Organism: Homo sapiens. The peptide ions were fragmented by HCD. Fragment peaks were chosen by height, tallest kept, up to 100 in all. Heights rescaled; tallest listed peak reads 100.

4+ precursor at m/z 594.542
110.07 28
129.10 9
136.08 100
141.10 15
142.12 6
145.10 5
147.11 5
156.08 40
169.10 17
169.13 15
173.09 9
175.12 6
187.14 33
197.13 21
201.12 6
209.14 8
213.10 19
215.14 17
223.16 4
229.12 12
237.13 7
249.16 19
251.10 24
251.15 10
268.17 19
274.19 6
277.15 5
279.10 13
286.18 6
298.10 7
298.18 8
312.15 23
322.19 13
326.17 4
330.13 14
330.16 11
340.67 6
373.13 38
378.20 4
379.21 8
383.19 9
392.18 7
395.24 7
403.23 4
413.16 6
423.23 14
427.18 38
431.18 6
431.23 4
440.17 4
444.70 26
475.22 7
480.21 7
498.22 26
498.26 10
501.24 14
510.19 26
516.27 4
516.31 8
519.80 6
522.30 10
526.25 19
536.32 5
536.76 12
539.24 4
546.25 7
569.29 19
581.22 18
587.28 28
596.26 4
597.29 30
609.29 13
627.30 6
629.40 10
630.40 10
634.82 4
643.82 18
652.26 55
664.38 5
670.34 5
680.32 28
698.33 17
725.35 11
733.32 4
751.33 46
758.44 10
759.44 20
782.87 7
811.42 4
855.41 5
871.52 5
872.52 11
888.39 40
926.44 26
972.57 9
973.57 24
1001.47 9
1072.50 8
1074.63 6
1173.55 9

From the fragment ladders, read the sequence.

The precursor's neutral mass is 2374.139 Da, given m/z 594.542 and charge 4+.

y series, C-terminal residue first, counted from water plus a proton (19.018):
y1 156.08: +137.06 = H
y2 213.10: +57.02 = G
y3 373.13: +160.03 = C(+57.02)
y4 510.19: +137.06 = H
y5 581.22: +71.03 = A
y6 652.26: +71.04 = A
y7 751.33: +99.07 = V
y8 888.39: +137.06 = H
y9 1001.47: +113.08 = L/I
y10 1072.50: +71.03 = A
y11 1173.55: +101.05 = T
Gap between the last y ion and the whole peptide (MH+): 1201.60 = a stretch that the mass alone does not identify

For the b series, read from the N-terminus and start from a proton (1.007):
b2 169.10: +168.09 = tentatively A + P, order unknown
b3 268.17: +99.07 = V
b4 383.19: +115.02 = D
b5 498.22: +115.03 = D
b6 597.29: +99.07 = V
b7 698.33: +101.04 = T
b8 811.42: +113.09 = L/I
b9 926.44: +115.02 = D

Joining the ladders at b 926.44 and y 1173.55: 276.16 = tentatively L/I + Y, order unknown

From these steps alone: [gap 168.09]VDDVTLD[gap 276.16]TALHVAAHC[+57.0215]GH. Each L may be isoleucine.

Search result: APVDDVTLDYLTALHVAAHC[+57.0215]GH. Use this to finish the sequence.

168.09: AP, 168.090 by calculation
276.16: YL, 276.147 by calculation
Calculated mass 2374.138 Da; observed 2374.139 Da.

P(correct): 0.99
Identified fragments:
- H immonium, 110.07
- Y immonium, 136.08
- a2, 141.10
- int(TA-CO), 145.10
- y1, 156.08
- b2, 169.10
- int(PV-CO), 169.13
- int(TA), 173.09
- int(TL-CO), 187.14
- int(PV), 197.13
- int(VT), 201.12
- int(HV-CO), 209.14
- y2, 213.10
- int(TL), 215.14
- int(LH-CO), 223.16
- int(LD), 229.12
- int(HV), 237.13
- int(YL-CO), 249.16
- int(DY-CO), 251.10
- int(LH), 251.15
- b3, 268.17
- int(YL), 277.15
- int(DY), 279.10
- int(LTA), 286.18
- int(HC[+57.0215]), 298.10
- int(PVD), 312.15
- int(ALH), 322.19
- int(VDD), 330.13
- int(TLD), 330.16
- y3, 373.13
- int(YLT), 378.20
- int(HVAA), 379.21
- b4, 383.19
- int(LDY), 392.18
- int(TALH), 423.23
- int(PVDD), 427.18
- int(DDVT), 431.18
- int(AAHC[+57.0215]), 440.17
- y8^2, 444.70
- b5-H2O, 480.21
- b5, 498.22
- y9^2, 501.24
- y4, 510.19
- int(PVDDV), 526.25
- y10^2, 536.76
- a6, 569.29
- y5, 581.22
- y11^2, 587.28
- b6, 597.29
- int(PVDDVT), 627.30
- y12-H2O^2, 634.82
- y12^2, 643.82
- y6, 652.26
- a7, 670.34
- b7-H2O, 680.32
- b7, 698.33
- y13^2, 725.35
- y7, 751.33
- y14^2, 782.87
- b8, 811.42
- y8, 888.39
- b9, 926.44
- y9, 1001.47
- y10, 1072.50
- y11, 1173.55